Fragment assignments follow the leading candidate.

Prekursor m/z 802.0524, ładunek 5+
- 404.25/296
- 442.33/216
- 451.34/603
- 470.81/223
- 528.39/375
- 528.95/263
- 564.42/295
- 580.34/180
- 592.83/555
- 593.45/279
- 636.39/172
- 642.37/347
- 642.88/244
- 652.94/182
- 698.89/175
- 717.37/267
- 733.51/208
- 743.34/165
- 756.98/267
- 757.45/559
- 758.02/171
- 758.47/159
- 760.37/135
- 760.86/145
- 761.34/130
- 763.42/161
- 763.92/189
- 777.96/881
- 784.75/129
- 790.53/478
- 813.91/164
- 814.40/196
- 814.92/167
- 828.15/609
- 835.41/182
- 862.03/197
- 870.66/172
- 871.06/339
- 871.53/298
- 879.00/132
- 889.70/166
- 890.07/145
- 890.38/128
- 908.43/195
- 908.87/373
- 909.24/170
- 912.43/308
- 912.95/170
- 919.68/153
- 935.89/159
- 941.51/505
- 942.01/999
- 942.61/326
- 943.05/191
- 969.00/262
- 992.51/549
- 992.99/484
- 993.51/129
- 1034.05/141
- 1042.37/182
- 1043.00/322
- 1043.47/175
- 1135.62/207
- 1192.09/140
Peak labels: 442.33 is y_2^2+, 451.34 is y_1, 528.39 is y_4^2+, 592.83 is y_5^2+, 642.37 is y_6^2+, 763.42 is b_9^2+ or y_8^2+, 828.15 is b_10^2+ or y_17^3+, 942.01 is b_12^2+, 1034.05 is y_13^2+, 1192.09 is b_17^2+
Likeliest peptide: [TMTpro]-SGFEPASLK[TMTpro]EEVGEEAIVELVEN[Deamidated]GK[TMTpro]K[TMTpro]
Match probability: 95%
Calculated mass: 4005.2304 Da; Precursor error: -1.2 ppm; Bond coverage: 8 of 25; Protein match: Myosin-9 (MYH9, P35579); Precursor neutral mass: 4005.226 Da; Residues whose order the peaks leave open: S1-V12, E14-I17, V18-L20, N23-G24

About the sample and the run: The origin of the sample is Homo sapiens. Experimental condition: material: cultured cells; mixed conditions: mesothelioma patient-derived cell lines 7T, 8T, 13T and healthy primary control cells. Protease: trypsin. Instrument used: Orbitrap Fusion Lumos. Fragmentation used: CID. Expect fragment mass errors of up to 0.5 m/z.